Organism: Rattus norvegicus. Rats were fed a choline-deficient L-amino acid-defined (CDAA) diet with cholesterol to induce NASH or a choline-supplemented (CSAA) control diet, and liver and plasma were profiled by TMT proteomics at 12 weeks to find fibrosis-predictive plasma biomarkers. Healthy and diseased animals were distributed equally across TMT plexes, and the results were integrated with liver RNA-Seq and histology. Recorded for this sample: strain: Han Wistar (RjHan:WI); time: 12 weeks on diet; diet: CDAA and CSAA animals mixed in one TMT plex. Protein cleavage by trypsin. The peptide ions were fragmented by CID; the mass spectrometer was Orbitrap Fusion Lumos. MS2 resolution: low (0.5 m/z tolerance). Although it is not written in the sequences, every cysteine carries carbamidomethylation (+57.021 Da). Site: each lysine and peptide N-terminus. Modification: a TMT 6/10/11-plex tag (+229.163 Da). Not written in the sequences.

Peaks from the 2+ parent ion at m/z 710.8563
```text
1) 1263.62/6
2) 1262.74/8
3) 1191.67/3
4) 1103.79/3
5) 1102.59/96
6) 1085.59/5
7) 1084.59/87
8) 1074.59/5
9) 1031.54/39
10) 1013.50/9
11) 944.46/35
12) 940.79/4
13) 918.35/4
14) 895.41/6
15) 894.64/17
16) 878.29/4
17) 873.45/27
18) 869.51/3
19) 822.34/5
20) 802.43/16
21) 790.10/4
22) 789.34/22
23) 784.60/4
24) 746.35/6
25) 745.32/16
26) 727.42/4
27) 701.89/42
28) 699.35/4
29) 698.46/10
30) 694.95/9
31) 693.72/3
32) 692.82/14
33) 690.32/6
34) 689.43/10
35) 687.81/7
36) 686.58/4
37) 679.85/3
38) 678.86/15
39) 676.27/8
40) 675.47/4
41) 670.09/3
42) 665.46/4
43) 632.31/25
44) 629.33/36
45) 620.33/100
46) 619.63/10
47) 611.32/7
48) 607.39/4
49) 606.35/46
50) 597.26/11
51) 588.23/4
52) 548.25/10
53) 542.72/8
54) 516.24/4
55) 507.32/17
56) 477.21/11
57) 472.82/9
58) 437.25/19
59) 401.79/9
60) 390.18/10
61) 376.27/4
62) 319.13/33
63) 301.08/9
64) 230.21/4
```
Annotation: 319.13 -> y2 | 477.21 -> y4 | 548.25 -> y5 | 676.27 -> y7 | 789.34 -> y8 | 918.35 -> y9 | 1031.54 -> y10 | 516.24 -> y10^2+ | 632.31 -> b3 | 745.32 -> b4 | 802.43 -> b5 | 873.45 -> b6 | 944.46 -> b7 | 1102.59 -> b9 | 620.33 -> b10^2+ | 301.08 -> y2-H2O | 507.32 -> y10-H2O^2+ | 727.42 -> b4-H2O | 1084.59 -> b9-H2O | 1074.59 -> a9 | 390.18 -> y3 or b1 | 1013.50 -> b8-H2O or y10-H2O | 701.89 -> prec-H2O^2+ | 746.35 -> b4 M+1 | 1103.79 -> b9 M+1
Hits: {"CLELGAASAHY": 0.99}
Bond coverage: 9 of 10 | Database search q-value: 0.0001 | Termini: one end was not made by the enzyme